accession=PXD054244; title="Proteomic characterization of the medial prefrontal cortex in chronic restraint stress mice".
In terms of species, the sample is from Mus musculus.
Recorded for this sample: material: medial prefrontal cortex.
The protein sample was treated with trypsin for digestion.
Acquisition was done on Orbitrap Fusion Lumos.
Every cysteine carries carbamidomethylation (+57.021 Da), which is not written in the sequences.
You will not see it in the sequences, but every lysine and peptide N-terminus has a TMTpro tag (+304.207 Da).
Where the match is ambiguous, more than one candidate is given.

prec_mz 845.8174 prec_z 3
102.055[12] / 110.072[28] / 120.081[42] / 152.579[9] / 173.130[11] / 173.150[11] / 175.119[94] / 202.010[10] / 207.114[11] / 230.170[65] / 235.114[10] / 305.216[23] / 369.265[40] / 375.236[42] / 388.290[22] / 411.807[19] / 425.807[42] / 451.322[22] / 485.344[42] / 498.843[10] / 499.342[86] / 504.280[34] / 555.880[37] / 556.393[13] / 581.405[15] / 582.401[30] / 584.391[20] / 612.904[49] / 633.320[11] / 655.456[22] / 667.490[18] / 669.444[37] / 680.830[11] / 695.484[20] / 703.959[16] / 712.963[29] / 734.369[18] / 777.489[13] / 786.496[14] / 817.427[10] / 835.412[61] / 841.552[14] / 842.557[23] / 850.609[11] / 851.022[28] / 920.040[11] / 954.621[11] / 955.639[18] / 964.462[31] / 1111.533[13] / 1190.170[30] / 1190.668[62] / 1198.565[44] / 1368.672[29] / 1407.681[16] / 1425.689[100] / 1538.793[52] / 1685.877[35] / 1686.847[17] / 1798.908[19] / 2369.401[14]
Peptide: KLFIGGLSFETTEESLR - 99%
Mods: only the fixed ones | Monoisotopic mass: 2534.4241 Da | Matched intensity: 62% | Bonds covered: 15 of 16 | Order taken from the database: S15-L16
Matched peaks: 175.119 y1 +R | 375.236 y3 +SL | 504.280 y4 +E | 633.320 y5 +E | 734.369 y6 +T | 835.412 y7 +T | 964.462 y8 +E | 1111.533 y9 +F | 1198.565 y10 +S | 1368.672 y12 +GL | 1425.689 y13 +G | 1538.793 y14 +I | 1798.908 y16 +LF | 369.265 b1(2+) +K | 850.609 b2 +L | 425.807 b2(2+) | 499.342 b3(2+) +F | 555.880 b4(2+) +I | 584.391 b5(2+) +G | 612.904 b6(2+) +G | 669.444 b7(2+) +L | 712.963 b8(2+) +S | 786.496 b9(2+) +F | 851.022 b10(2+) +E | 1407.681 y13-H2O | 703.959 b8-H2O(2+) | 777.489 b9-H2O(2+) | 102.055 immonium E | 120.081 immonium F | 305.216 intact tag